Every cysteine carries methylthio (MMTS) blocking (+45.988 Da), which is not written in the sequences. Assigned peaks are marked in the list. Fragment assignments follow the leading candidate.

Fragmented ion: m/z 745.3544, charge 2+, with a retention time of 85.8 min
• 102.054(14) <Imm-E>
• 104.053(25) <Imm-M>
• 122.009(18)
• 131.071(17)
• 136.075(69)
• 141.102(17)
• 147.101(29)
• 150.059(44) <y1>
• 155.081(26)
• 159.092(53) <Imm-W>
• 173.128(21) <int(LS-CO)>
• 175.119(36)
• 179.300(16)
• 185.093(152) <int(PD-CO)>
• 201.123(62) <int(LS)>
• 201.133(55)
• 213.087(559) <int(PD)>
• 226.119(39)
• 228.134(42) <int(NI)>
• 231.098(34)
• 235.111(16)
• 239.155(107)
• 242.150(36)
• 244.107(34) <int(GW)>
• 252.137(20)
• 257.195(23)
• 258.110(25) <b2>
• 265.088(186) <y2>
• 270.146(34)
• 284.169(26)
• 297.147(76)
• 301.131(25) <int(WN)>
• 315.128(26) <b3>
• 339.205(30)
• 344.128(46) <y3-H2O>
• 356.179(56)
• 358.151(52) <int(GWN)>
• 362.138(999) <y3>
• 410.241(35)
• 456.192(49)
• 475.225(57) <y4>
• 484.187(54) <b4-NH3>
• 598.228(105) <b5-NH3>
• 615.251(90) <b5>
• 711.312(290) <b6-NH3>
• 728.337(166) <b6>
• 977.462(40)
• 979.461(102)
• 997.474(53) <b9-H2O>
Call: QEGWNILSSLPDM (secure, 99%)
Mods: none
Formula: C65H100N16O22S
Calculated mass: 1488.6919 Da
Error: +1.6 ppm
Intensity explained: 76%
Bonds covered: 8 of 12
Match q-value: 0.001
Measured neutral mass: 1488.694 Da
Peptide ends: one end was not made by the enzyme

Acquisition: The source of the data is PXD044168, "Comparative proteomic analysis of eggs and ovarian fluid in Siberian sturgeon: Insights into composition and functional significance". The sample originates from Acipenser baerii. The digestion used trypsin. Note that the instrument was Orbitrap Exploris 480.